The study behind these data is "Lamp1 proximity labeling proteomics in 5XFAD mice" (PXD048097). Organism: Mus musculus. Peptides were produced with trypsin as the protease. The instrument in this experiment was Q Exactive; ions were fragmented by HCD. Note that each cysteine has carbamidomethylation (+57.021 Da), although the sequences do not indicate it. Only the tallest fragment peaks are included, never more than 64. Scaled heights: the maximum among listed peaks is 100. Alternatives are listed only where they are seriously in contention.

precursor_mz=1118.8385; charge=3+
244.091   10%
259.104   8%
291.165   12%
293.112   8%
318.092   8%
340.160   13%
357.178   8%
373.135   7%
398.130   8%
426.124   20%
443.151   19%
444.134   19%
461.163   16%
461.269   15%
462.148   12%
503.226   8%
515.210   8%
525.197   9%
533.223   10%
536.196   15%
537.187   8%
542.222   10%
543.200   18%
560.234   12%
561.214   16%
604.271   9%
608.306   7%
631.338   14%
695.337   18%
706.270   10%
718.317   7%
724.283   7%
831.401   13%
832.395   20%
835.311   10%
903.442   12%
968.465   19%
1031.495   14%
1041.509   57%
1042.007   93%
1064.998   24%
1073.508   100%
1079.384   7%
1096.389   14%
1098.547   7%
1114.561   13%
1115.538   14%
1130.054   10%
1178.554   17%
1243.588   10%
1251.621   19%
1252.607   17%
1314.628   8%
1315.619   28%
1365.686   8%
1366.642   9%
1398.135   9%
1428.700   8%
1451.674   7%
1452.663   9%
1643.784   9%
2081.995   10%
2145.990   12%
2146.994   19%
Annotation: y3+ 291.165, y5+ 461.269, y6+ 608.306, y7+ 695.337, y8+ 832.395, y9+ 903.442, y10+ 1031.495, y11+ 1178.554, y12+ 1315.619, y13+ 1428.700, y15+ 1643.784, y20+ 2145.990, y20++ 1073.508, y21++ 1130.054, y25++ 1398.135, b3+ 259.104, b5+ 461.163, b6+ 560.234, b10+ 1096.389, y7-CH4SO+ 631.338, y11-CH4SO+ 1114.561, y12-CH4SO+ 1251.621, y20-CH4SO++ 1041.509, y20-NH3++ 1064.998, y23-NH3++ 1243.588, b5-H2O+ 443.151, b5-NH3+ 444.134, b6-H2O+ 542.222, b6-NH3+ 543.200, b7-NH3+ 706.270, b8-NH3+ 835.311, b10-NH3+ 1079.384, int(YE) 293.112, int(PGGQ) 340.160, int(PGGQY) 503.226, int(PGGQYT) 604.271, y20-CH4SO++ M+1 1042.007, y20+ M+1 2146.994
Suggested sequence: SGNSDVYEN[Deamidated]EIPGGQYTNLHFQAHSM[Oxidation]GLGSK (prob. 0.45); anything else (prob. 0.55)